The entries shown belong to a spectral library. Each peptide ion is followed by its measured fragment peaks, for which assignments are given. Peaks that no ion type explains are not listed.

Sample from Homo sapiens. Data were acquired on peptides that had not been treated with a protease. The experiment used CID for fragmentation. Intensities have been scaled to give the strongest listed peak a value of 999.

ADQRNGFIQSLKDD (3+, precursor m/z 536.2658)
249.071 91 y2
344.170 328 y6-H2O²⁺
353.173 252 y6²⁺
377.167 160 y3
386.180 131 b7-H2O²⁺
386.673 166 b7-NH3²⁺
395.185 343 b7²⁺
400.712 139 y7-H2O²⁺
409.717 398 y7²⁺
442.720 199 b8-H2O²⁺
443.213 280 b8-NH3²⁺
451.728 999 b8²⁺
471.232 105 b4
474.247 86 y8-H2O²⁺
490.249 326 y4
506.756 95 b9-H2O²⁺
507.243 307 b9-NH3²⁺
515.757 839 b9²⁺
550.263 71 b10-H2O²⁺
550.763 98 b10-NH3²⁺
559.272 233 b10²⁺
577.283 938 y5
607.306 67 b11-NH3²⁺
615.815 126 b11²⁺
679.861 128 b12²⁺
687.330 161 y6-H2O
688.319 340 y6-NH3
705.341 867 y6
710.858 124 y12²⁺
737.375 252 b13²⁺
789.363 563 b7
818.423 162 y7
902.448 245 b8
Match confidence: confident

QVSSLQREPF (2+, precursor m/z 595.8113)
263.139 140 y2
385.169 16 b4-NH3
482.247 19 y8²⁺
504.265 20 b9-H2O²⁺
548.278 43 y4
586.806 999 prec-H2O²⁺
676.341 106 y5
782.409 22 b7-NH3
789.420 32 y6
876.450 24 y7
911.455 196 b8-NH3
928.489 111 b8
963.481 88 y8
Match confidence: confident